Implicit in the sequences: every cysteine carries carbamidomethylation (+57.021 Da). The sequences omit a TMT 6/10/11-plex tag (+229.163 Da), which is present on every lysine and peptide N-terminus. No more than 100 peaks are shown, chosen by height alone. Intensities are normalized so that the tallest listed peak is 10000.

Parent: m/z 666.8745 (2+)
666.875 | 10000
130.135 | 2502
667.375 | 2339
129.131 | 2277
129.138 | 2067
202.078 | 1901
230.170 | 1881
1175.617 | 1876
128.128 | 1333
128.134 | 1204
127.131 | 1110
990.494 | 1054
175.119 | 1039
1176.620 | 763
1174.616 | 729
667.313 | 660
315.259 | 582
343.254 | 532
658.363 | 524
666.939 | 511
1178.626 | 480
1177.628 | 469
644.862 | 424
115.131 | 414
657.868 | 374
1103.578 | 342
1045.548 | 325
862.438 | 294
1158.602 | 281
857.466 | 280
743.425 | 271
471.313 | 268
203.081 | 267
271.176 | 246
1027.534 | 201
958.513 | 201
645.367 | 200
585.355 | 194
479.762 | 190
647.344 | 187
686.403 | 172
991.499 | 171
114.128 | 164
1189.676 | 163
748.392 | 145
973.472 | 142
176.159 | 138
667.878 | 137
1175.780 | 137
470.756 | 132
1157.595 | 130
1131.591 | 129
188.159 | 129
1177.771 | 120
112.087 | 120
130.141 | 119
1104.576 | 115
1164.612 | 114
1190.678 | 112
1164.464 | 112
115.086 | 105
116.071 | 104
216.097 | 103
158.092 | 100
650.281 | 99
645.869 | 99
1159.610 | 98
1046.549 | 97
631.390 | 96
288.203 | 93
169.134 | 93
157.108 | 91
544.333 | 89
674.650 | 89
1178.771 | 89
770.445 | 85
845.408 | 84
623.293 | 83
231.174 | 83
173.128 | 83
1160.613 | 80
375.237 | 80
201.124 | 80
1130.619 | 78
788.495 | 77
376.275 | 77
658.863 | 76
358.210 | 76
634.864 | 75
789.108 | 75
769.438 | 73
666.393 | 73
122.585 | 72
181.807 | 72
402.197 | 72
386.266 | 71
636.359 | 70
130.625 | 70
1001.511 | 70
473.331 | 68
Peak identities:
Imm-R-17: 112.087
reporter: 127.131
reporter: 128.128
reporter: 128.134
reporter: 129.131
reporter: 129.138
reporter: 130.135
reporter: 130.141
y_1-18: 157.108
y_1-17: 158.092
y_1: 175.119
tag ion: 230.170
tag ion isotope: 231.174
y_2-17: 271.176
y_2: 288.203
a_1: 315.259
b_1: 343.254
y_3-17: 358.210
y_3: 375.237
b_2: 471.313
b_3: 585.355
y_6: 647.344
prec-18^2+: 657.868
prec-17^2+: 658.363
prec-17^2+ isotope: 658.863
prec^2+: 666.875
prec^2+ isotope: 667.375
prec^2+ 2nd isotope: 667.878
b_4: 686.403
b_5: 743.425
y_7: 748.392
y_8-17: 845.408
b_6: 857.466
y_8: 862.438
b_7: 958.513
y_9-17: 973.472
y_9: 990.494
y_9 isotope: 991.499
b_8-18: 1027.534
b_8: 1045.548
b_8 isotope: 1046.549
Ranking:
1. IQNTGNTSLR, probability 0.99
Mods: only the fixed ones
Formula: C52[13C]4H98N17[15N]O19
Theoretical neutral mass: 1331.7360 Da
Precursor error: -1.2 ppm
Matched intensity: 71%
Backbone bonds with an ion: 9 of 9
Measured neutral mass: 1331.734 Da
Cleavage: one end was not made by the enzyme
Residues the ladder does not order: none

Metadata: Derived from Chryseobacterium sp. P567. Experimental condition: strain: WX1; material: cells; time: 24 h; medium: doxycycline degradation medium. Proteolytic enzyme: trypsin. Instrument = Orbitrap Exploris 480; fragmentation = HCD.